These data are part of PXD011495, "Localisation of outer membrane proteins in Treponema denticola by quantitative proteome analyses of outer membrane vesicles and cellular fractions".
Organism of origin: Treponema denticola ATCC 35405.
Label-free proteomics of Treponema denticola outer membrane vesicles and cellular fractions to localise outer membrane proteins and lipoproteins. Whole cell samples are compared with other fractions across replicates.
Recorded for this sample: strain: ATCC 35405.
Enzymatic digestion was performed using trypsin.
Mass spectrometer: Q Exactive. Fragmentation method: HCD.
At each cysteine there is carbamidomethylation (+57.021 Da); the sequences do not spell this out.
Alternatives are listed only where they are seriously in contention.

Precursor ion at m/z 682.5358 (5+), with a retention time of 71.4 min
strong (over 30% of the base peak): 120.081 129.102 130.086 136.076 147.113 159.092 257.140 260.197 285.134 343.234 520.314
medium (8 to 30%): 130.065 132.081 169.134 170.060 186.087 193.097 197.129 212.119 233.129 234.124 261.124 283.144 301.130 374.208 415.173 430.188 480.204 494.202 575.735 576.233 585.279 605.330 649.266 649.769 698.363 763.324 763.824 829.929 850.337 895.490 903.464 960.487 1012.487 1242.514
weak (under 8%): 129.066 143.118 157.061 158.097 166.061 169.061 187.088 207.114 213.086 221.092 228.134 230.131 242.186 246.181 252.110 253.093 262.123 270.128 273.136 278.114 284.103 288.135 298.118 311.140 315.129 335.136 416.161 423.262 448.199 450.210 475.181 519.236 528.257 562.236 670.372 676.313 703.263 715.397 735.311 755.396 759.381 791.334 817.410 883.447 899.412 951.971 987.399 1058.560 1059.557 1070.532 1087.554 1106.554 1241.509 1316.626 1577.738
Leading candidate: YHNIGIGQEWAGYNFNDNTIRKPDFDPVK
Chance of being right: 99%
Alternative assignments: none found
Mods: none; Formula: C155H222N42O46; Monoisotopic mass: 3407.6323 Da; Backbone bonds with an ion: 17 of 28; Neutral mass: 3407.643 Da; Order not fixed by the main ion series: Y1-H2, G7-Q8, W10-A11, G12-Y13, N16-D17, N18-K22, P23-D24, F25-D26
Fragment matches: 120.08: imm F, 129.10: y(1)-H2O, 130.09: y(1)-NH3, 136.08: imm Y, 147.11: y(1), 159.09: imm W, 228.13: int. GIG, 246.18: y(2), 273.14: a(2), 301.13: b(2), 315.13: int. GQE, 335.14: int. GYN, 343.23: y(3), 415.17: b(3), 475.18: int. PDFD, 528.26: b(4), 585.28: b(5), 605.33: y(5), 670.37: a(6), 698.36: b(6), 715.40: y(12)²⁺, 817.41: y(7), 829.93: y(14)²⁺, 883.45: b(8), 903.46: y(15)²⁺, 951.97: y(16)-NH3²⁺, 960.49: y(16)²⁺, 1012.49: b(9), 1070.53: y(18)²⁺